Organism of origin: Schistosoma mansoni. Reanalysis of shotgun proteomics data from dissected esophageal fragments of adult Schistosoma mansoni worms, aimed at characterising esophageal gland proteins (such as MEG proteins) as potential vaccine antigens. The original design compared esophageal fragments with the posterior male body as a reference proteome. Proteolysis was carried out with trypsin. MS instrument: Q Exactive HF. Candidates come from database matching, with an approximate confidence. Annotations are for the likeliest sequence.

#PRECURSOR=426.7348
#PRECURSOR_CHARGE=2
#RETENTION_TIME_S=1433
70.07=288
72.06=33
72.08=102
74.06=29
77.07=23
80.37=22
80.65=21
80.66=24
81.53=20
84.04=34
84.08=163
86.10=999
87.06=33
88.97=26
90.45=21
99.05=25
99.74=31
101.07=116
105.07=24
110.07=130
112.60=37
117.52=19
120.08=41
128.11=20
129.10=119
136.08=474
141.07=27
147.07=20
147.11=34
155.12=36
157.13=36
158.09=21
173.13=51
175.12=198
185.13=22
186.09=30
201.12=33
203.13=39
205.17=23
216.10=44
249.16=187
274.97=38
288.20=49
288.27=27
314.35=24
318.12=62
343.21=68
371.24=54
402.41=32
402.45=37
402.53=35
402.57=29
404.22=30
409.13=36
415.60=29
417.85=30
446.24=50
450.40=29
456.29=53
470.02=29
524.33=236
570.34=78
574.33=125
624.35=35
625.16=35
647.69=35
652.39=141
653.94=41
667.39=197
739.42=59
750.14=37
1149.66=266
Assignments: y_1+ +R at 175.12, y_3+ +PA at 343.21, y_4+ +L at 456.29, y_5+ +N at 570.34, y_6+ +P at 667.39, b_2+ +AN at 186.09, a_2+ at 158.09, immonium P at 70.07, immonium L/I at 86.10, immonium N at 87.06
Peptide: ANPNLPAR
Certainty: probable
Monoisotopic mass: 851.4613 Da
Precursor mass error: -7.4 ppm
Share of listed intensity explained: 34%
Bond coverage: 5 of 7
Neutral mass: 851.455 Da
Order not shown by the fragments: A1-N2, P6-A7